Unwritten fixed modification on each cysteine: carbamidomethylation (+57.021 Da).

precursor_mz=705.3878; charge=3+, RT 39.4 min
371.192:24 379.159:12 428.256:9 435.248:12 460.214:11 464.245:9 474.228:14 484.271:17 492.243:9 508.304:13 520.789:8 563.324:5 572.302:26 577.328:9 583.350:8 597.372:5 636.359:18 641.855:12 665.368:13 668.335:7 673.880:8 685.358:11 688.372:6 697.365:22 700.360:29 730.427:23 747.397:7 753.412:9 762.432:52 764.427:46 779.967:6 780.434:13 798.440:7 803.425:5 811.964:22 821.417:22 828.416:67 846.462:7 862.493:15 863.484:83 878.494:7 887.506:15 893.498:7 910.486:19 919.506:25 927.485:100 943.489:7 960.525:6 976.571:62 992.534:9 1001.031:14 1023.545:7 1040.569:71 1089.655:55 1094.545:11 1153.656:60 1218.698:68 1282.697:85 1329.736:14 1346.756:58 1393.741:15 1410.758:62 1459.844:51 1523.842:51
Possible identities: {"IYNTVLQELIVQQHLM[Oxidation]R": "highly likely", "IYNTVLQELIVQQH[Oxidation]LMR": "less likely"}
Too few site-determining ions to place the modification firmly.
Mods: oxidation on M16
Calculated mass: 2113.1354 Da
Matched intensity: 80%
Protein's organism: Arabidopsis thaliana
Residues whose order the peaks leave open: H14-R17
Fragment assignments, assuming the first:
| m/z | ion |
|---|---|
| 927.485 | y(7) |
| 1282.697 | y(10) |
| 863.484 | y(7)-CH4SO |
| 1040.569 | y(8) |
| 1218.698 | y(10)-CH4SO |
| 828.416 | y(6) |
| 1410.758 | y(11) |
| 976.571 | y(8)-CH4SO |
| 1153.656 | y(9) |
| 1346.756 | y(11)-CH4SO |
| 1089.655 | y(9)-CH4SO |
| 762.432 | y(12) 2+ |
| 1523.842 | y(12) |
| 1459.844 | y(12)-CH4SO |
| 700.360 | y(5) |
| 572.302 | y(4) |
| 919.506 | y(15) 2+ |
| 371.192 | internal-LQE |
| 730.427 | y(12)-CH4SO 2+ |
| 697.365 | y(11)-NH3 2+ |
| 811.964 | y(13) 2+ |
| 636.359 | y(5)-CH4SO |
| 887.506 | y(15)-CH4SO 2+ |
| 1393.741 | y(11)-NH3 |
| 862.493 | y(14) 2+ |
| 1001.031 | y(16) 2+ |
| 508.304 | y(4)-CH4SO |
| 641.855 | y(10) 2+ |
| 464.245 | y(7) 2+ |
| 492.243 | b(4) |
| 992.534 | y(16)-NH3 2+ |
| 577.328 | y(9) 2+ |
| 753.412 | y(12)-H2O 2+ |
| 520.789 | y(8) 2+ |
| 943.489 | b(8)-H2O |
| 1023.545 | y(8)-NH3 |

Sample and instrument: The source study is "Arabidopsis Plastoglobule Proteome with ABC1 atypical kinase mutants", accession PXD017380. Origin (species): Arabidopsis thaliana. Recorded for this sample: strain: Col-0; time: 2.5 weeks growth; medium: soil, 16 hour photoperiod. Protein cleavage by trypsin. The measurements were made on Q Exactive.